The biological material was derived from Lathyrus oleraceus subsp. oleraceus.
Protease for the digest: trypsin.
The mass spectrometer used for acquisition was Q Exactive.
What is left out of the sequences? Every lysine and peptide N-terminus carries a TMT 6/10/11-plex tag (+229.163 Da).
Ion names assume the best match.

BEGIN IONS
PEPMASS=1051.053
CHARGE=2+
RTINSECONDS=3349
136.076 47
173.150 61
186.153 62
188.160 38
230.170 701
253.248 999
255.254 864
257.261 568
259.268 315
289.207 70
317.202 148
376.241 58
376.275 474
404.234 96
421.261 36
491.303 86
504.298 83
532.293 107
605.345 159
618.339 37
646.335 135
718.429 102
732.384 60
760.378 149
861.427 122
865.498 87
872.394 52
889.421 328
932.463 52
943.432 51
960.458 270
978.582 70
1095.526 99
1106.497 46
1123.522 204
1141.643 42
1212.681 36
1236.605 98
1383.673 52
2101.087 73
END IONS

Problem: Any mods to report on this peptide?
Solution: Nope.

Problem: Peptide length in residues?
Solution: 14 residues in total.

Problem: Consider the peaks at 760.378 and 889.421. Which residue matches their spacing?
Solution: Observed difference: 129.043. Matching residue: glutamate (E). Residue mass: 129.043.

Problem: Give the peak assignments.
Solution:
136.076	imm. Y
230.170	whole tag
289.207	a1
317.202	b1
376.241	a2
376.275	y1
404.234	b2
491.303	y2
504.298	a3
532.293	b3
605.345	y3
618.339	a4
646.335	b4
718.429	y4
732.384	a5
760.378	b5
861.427	a6
865.498	y5
872.394	b6-NH3
889.421	b6
932.463	a7
943.432	b7-NH3
960.458	b7
978.582	y6
1095.526	a8
1106.497	b8-NH3
1123.522	b8
1141.643	y7
1212.681	y8
1236.605	b9
1383.673	b10
2101.087	parent

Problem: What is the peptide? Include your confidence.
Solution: SSQNNEAYLFINDK
Conf.: 99%

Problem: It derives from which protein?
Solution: Albumin-2 (P08688, Pisum sativum), residues 13 to 26.